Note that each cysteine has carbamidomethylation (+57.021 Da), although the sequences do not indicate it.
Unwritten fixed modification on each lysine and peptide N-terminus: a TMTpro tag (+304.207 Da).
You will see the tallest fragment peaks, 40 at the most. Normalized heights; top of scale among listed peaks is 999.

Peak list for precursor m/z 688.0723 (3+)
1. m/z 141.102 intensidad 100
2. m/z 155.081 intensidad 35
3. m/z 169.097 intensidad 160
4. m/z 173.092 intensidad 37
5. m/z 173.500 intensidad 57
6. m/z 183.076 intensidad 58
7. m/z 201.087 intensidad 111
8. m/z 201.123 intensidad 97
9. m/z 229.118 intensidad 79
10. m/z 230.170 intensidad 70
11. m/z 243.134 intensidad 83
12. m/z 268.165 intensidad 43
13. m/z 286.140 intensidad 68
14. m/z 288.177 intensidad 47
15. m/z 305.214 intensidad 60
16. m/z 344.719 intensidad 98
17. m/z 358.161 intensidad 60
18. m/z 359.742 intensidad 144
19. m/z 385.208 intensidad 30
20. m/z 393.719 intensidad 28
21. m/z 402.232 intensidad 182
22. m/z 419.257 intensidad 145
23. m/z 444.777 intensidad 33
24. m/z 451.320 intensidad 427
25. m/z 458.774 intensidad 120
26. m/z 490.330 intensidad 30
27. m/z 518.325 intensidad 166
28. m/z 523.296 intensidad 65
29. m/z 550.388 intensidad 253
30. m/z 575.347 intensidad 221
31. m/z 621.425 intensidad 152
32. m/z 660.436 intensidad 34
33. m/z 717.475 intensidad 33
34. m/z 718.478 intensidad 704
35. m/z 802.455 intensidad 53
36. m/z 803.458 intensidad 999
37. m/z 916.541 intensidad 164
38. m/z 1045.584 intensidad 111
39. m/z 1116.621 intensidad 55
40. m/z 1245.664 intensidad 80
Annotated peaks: 451.32 = y1 +K, 550.39 = y2 +V, 621.43 = y3 +A, 718.48 = y4 +P, 359.74 = y4++, 419.26 = b1 +N, 518.33 = b2 +V, 575.35 = b3 +G, 803.46 = b5 +LD, 916.54 = b6 +I, 1045.58 = b7 +E, 1116.62 = b8 +A, 1245.66 = b9 +E, 490.33 = a2, 141.10 = PA-CO internal, 169.10 = PA internal, 173.09 = EA-CO internal, 183.08 = EA-H2O internal, 201.09 = EA internal, 201.12 = LD-CO internal, 229.12 = LD internal, 243.13 = IE internal, 268.17 = VPA internal, 286.14 = GLD internal, 358.16 = DIE internal, 385.21 = VGLD internal, 305.21 = cleaved tag
ID: NVGLDIEAEVPAVK, very high, 99%
Mods: only the fixed ones
Mass error: -0.8 ppm
Cleavages seen: 12 of 13

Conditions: The sample under study is from Rattus norvegicus. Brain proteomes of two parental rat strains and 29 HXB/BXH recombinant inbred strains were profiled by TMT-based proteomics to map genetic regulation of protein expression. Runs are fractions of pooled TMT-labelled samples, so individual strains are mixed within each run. Sample details: material: whole brain. Digestion protease: trypsin. These are HCD spectra acquired on Orbitrap Fusion.